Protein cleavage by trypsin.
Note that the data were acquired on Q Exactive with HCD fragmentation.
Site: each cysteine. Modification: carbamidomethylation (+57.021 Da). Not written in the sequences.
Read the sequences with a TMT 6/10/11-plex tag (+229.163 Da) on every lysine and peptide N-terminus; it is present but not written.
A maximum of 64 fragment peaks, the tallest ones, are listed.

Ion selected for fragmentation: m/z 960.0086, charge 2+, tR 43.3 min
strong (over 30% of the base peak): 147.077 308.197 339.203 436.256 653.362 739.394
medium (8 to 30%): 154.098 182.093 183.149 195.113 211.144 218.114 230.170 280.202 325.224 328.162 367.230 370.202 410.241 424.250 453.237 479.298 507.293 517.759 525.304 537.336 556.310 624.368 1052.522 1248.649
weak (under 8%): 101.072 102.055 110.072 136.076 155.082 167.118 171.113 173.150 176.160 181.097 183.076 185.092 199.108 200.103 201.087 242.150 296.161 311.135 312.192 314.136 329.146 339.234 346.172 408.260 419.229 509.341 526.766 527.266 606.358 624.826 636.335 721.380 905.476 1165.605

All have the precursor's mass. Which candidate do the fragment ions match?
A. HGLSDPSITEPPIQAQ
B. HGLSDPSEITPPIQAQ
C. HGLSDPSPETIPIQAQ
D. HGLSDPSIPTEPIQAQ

Choice B (HGLSDPSEITPPIQAQ).

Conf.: very high, 99%
Fragment annotation:
| m/z | ion |
|---|---|
| 739.394 | b5 |
| 653.362 | y6 |
| 436.256 | internal PPIQ |
| 147.077 | y1 |
| 308.197 | internal PPI |
| 339.203 | internal PIQ |
| 183.149 | internal PI-CO |
| 230.170 | intact tag |
| 328.162 | y3-H2O |
| 211.144 | internal PI |
| 367.230 | b1 |
| 507.293 | internal PPIQA |
| 537.336 | b3 |
| 1052.522 | b8 |
| 195.113 | internal PP |
| 556.310 | y5 |
| 424.250 | b2 |
| 218.114 | y2 |
| 517.759 | b8-H2O 2+ |
| 410.241 | internal PIQA |
| 1248.649 | b10-H2O |
| 624.368 | b4 |
| 200.103 | y2-H2O |
| 346.172 | y3 |
| 636.335 | y6-NH3 |
| 201.087 | y2-NH3 |
| 339.234 | a1 |
| 721.380 | b5-H2O |
| 1165.605 | b9 |
| 101.072 | imm. Q |
| 167.118 | internal PP-CO |
| 509.341 | a3 |
| 242.150 | internal IQ |
| 624.826 | b10-H2O 2+ |
| 527.266 | b8 2+ 13C |
| 526.766 | b8 2+ |
| 199.108 | internal TP |
| 171.113 | internal GL |
| 102.055 | imm. E |
| 296.161 | internal TPP |
| 110.072 | imm. H |
| 329.146 | y3-NH3 |
| 185.092 | internal PS |
| 606.358 | b4-H2O |
| 314.136 | internal PSE |
| 905.476 | b7-H2O |
| 181.097 | internal TP-H2O |
| 312.192 | internal ITP |